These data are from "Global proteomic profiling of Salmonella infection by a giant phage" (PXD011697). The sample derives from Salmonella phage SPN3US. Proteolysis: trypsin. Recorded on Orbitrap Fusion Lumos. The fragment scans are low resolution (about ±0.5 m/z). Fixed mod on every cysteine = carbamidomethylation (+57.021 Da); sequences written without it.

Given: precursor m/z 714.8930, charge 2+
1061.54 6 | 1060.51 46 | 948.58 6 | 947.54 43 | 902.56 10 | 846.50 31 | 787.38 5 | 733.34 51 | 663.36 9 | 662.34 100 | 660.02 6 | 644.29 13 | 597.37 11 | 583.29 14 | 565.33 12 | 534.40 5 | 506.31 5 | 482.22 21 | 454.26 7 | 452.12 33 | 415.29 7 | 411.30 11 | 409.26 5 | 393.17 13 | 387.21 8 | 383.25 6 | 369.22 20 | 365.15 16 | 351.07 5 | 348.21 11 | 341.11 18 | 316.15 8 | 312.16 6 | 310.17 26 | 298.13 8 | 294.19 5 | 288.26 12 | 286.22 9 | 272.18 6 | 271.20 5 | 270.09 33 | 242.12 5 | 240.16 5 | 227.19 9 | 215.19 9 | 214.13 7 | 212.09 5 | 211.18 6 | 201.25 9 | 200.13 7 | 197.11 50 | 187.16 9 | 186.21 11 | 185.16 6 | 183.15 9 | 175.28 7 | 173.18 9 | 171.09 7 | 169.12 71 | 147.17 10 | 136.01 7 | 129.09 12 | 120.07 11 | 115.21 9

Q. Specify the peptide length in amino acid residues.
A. 13 residues long.

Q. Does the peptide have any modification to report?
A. Yes: dioxidation on W12.

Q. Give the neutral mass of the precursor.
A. Mass (neutral) 1427.771 Da, computed as (m/z − 1.00728) × 2.

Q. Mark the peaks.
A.
- y1-H2O, 129.09
- y1, 147.17
- b2, 173.18
- a3, 242.12
- b3, 270.09
- a4, 341.11
- y2-NH3, 348.21
- b4-H2O, 351.07
- y2, 365.15
- b4, 369.22
- y3, 452.12
- a5, 454.26
- b5, 482.22
- y4, 565.33
- b6, 583.29
- y5-H2O, 644.29
- y5, 662.34
- y5 iso1, 663.36
- y6, 733.34
- y7, 846.50
- y8, 947.54
- y8 iso1, 948.58
- y9, 1060.51
- y9 iso1, 1061.54

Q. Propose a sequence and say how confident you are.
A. GDPVLTLAPLSW(diox)K (90%)

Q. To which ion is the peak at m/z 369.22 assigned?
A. For m/z 369.22, the assignment is b4: the first 4 residues (GDPV), charge 1+.